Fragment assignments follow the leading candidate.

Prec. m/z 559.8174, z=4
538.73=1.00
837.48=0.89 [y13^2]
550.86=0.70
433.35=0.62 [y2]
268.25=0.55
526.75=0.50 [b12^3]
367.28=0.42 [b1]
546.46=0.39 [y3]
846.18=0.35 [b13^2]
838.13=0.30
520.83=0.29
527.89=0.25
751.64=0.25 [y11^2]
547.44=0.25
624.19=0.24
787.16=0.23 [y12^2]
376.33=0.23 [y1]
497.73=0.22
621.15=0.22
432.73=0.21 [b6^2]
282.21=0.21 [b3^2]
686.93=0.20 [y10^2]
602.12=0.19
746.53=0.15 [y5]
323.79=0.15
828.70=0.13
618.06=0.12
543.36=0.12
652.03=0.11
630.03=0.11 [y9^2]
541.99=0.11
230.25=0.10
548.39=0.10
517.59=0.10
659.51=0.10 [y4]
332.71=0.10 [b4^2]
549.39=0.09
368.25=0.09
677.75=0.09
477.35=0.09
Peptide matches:
1. [TMT6plex]-HPVTAENDFLHSLLGK[TMT6plex]: almost certain, 99%
Chemical formula: C96[13C]8H164N24[15N]2O28 | Precursor error: -0.6 ppm | Intensity explained: 47% | Cleavages seen: 11 of 15 | From protein: Dedicator of cytokinesis protein 2 (DOCK2, Q92608) | Protein's organism: Homo sapiens | Order taken from the database: P2-V3, D8-H11

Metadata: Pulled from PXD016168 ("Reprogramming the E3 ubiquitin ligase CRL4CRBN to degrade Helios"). Sample: Homo sapiens. The sample: run type: fraction series; strain: Jurkat; material: cells; health: T-cell acute lymphoblastic leukemia cell line; time: 4 hours; tmt channels: vehicle (DMSO) x3, ALV1 1 µM, ALV2 1 µM; fraction: 20. The protease here was trypsin. Mass spectrometer: Orbitrap Fusion Lumos. Fragmentation method: CID. Fragment masses are of low resolution, good to about 0.5 m/z.